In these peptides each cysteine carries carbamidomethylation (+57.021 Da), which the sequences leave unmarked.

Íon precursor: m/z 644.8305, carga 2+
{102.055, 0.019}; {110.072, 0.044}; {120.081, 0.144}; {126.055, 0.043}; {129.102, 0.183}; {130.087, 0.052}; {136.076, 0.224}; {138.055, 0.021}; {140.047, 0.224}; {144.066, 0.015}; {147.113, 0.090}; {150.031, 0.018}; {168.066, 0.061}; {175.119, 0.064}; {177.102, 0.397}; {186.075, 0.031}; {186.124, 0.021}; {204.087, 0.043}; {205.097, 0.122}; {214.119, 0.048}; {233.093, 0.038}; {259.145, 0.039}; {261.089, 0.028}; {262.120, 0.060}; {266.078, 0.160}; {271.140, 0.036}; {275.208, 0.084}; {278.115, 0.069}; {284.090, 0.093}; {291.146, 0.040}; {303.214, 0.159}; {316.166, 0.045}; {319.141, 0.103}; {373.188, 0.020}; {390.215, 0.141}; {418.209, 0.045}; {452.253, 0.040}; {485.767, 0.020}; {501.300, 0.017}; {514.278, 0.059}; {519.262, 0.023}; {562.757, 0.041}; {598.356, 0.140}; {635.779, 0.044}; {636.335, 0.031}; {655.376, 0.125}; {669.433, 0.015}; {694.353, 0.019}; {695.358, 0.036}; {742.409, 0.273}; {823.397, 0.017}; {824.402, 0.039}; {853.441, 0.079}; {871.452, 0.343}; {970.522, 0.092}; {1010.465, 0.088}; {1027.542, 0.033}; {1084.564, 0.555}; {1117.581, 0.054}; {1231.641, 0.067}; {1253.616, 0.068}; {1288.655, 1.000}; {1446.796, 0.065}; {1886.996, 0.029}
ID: GFGGVESGPPEKK - almost certain
Modifications: none | Precursor mass error: +0.4 ppm | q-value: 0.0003 | From protein: Very long-chain specific acyl-CoA dehydrogenase, mitochondrial (NEMVEDRAFT_v1g226991, A7SA87)
Ions assigned: imm E 102.06 | imm F 120.08 | y1-H2O 129.10 | y1-NH3 130.09 | y1 147.11 | a2 177.10 | b2 205.10 | int(GGV) 214.12 | b3 262.12 | y2 275.21 | a4 291.15 | b4 319.14 | a5 390.22 | b5 418.21 | int(PPEK) 452.25 | y9++ 485.77 | y4 501.30 | y10++ 514.28 | y5 598.36 | y6 655.38 | y7 742.41 | y8-H2O 853.44 | y8 871.45 | y9 970.52 | y10 1027.54 | y11 1084.56 | y12 1231.64 | precursor 1288.66

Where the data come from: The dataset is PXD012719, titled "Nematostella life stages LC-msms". Species: Nematostella vectensis. For digestion, trypsin was used. Instrument used: Q Exactive. The peak lists were processed by MaxQuant, which moves fragments of known charge to their 1+ m/z.